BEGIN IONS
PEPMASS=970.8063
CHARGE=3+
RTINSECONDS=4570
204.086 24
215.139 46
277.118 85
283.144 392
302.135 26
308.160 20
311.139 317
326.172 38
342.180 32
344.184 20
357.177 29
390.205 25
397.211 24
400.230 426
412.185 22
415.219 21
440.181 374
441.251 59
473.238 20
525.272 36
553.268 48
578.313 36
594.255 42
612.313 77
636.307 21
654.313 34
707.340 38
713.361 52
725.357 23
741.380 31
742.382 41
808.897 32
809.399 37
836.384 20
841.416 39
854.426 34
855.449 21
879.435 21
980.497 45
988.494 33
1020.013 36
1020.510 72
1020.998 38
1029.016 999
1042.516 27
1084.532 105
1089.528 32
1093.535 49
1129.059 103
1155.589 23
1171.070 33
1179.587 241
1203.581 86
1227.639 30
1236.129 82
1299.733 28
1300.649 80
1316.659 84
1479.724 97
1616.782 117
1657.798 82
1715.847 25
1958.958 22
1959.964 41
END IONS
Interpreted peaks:
400.230: y3+ +PQR
612.313: y5+ +PD
713.361: y6+ +T
357.177: y6++
841.416: y7+ +Q
988.494: y8+ +F
1089.528: y9+ +T
1203.581: y10+ +N
1316.659: y11+ +I
1479.724: y12+ +Y
1616.782: y13+ +H
808.897: y13++
1715.847: y14+ +V
1959.964: y16+ +PF
980.497: y16++
1029.016: y17++ +P
1093.535: y18++ +E
1129.059: y19++ +A
1179.587: y20++ +T
1236.129: y21++ +I
1300.649: y22++ +E
311.139: b2+ +YF
440.181: b3+ +E
553.268: b4+ +I
654.313: b5+ +T
725.357: b6+ +A
854.426: b14++
1020.013: y17-H2O++
1020.510: y17-NH3++
1084.532: y18-H2O++
1171.070: y20-NH3++
636.307: b5-H2O+
707.340: b6-H2O+
836.384: b7-H2O+
283.144: a2+
412.185: a3+
525.272: a4+
215.139: internal-IT
277.118: internal-FE
302.135: internal-TAE
326.172: internal-EIT-H2O
342.180: internal-PPF
344.184: internal-EIT
390.205: internal-FEI
415.219: internal-EITA
441.251: internal-PPFV
578.313: internal-PPFVH
809.399: y13++ iso1
Top hit: YFEITAEPPFVHYINTFQTPDPQR - 0.99
Modifications: none; Formula: C137H192N32O39; Calculated mass: 2909.4024 Da; Precursor error: -1.8 ppm; Bond coverage: 18 of 23; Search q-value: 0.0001; Protein match: Coronin (PSYICH_LOCUS3193, A0A9P0CIT1); Protein positions: 291-314; Measured neutral mass: 2909.397 Da; Stretches of unproven order: Y1-F2, P9-F10, P20-D21, P22-R24

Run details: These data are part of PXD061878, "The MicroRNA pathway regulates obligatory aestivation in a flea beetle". The sample was obtained from Psylliodes chrysocephalus. The sample: material: whole body, adult females (pool of 4). The enzyme used for digestion was trypsin. MS2 spectra: HCD, acquired on Q Exactive.